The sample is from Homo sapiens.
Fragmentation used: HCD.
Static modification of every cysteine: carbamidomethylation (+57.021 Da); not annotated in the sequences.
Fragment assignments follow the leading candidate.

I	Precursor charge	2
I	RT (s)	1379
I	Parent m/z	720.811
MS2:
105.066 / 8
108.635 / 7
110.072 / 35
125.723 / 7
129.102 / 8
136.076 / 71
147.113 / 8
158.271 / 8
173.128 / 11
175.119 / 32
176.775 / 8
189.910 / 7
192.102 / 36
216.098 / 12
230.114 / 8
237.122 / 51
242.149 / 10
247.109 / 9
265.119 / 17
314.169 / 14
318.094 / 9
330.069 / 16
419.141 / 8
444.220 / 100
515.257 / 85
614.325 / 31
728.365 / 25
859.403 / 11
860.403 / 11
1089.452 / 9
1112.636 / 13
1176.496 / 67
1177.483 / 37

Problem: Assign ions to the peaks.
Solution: 136.076 immonium Y | 175.119 y1 | 237.122 a2 | 247.109 b2-H2O | 265.119 b2 | 318.094 int. SDD | 419.141 int. TSDD | 444.220 y4 | 515.257 y5 | 614.325 y6 | 728.365 y7 | 859.403 y8 | 860.403 y8 isotope | 1089.452 y10 | 1176.496 y11

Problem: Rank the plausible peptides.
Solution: YTSDDMNVAPGDR [good]